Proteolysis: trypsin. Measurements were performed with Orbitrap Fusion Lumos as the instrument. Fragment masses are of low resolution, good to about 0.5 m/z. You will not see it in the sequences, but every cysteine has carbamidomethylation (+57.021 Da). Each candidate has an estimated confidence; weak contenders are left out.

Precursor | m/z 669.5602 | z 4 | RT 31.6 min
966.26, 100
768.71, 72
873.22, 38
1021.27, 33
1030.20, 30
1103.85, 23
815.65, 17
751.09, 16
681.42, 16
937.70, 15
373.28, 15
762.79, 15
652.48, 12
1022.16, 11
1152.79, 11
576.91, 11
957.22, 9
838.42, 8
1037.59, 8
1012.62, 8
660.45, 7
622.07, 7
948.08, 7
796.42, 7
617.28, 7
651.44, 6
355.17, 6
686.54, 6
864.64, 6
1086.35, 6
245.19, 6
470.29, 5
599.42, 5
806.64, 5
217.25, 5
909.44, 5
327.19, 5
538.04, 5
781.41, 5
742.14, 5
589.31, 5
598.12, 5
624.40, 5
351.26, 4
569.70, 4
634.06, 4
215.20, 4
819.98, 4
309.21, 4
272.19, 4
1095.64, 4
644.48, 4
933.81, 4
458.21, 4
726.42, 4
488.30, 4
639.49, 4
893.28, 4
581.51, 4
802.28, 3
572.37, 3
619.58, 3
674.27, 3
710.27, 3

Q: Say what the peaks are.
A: y3 +GFK (351.26) | y4 +H (488.30) | y12^2 (686.54) | y13^2 +E (751.09) | y14^2 +E (815.65) | y15^2 +D (873.22) | y16^2 +E (937.70) | y17^2 +G (966.26) | y19^2 +FQ (1103.85) | y20^3 +P (768.71) | b2 +VD (215.20) | b3 +G (272.19) | b12^2 (652.48) | b4-18 (355.17) | b4 or b7^2 (373.28) | y18^2 or b19^2 (1030.20)

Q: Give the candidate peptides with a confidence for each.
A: VDGTPFQGEDEEELRGGLEEHGFK (0.99)

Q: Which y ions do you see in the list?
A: y3, y4, y12, y13, y14, y15, y16, y17, y19 and y20.

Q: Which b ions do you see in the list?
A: b2, b3 and b12.